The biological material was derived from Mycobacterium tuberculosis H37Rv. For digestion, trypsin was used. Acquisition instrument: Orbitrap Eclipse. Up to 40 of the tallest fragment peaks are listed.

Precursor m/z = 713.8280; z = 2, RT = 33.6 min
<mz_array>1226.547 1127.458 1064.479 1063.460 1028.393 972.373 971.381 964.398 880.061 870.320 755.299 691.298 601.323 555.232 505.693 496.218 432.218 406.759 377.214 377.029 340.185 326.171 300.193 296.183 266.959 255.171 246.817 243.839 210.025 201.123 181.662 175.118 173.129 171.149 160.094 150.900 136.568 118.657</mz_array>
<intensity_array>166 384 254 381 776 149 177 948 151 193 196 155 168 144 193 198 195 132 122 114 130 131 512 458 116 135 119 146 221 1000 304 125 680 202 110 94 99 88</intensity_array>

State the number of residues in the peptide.
14 residues in total.

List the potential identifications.
TVVVGTDGSDSSM(ox)R, probability 99%

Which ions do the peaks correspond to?
175.12 y1 +R
496.22 y4 +SSM(ox)
755.30 y7 +GSD
870.32 y8 +D
971.38 y9 +T
1028.39 y10 +G
1127.46 y11 +V
1226.55 y12 +V
201.12 b2 +TV
300.19 b3 +V
432.22 y4-CH4SO
691.30 y7-CH4SO
964.40 y10-CH4SO
505.69 y10-H2O^2
1063.46 y11-CH4SO
555.23 y11-H2O^2
173.13 a2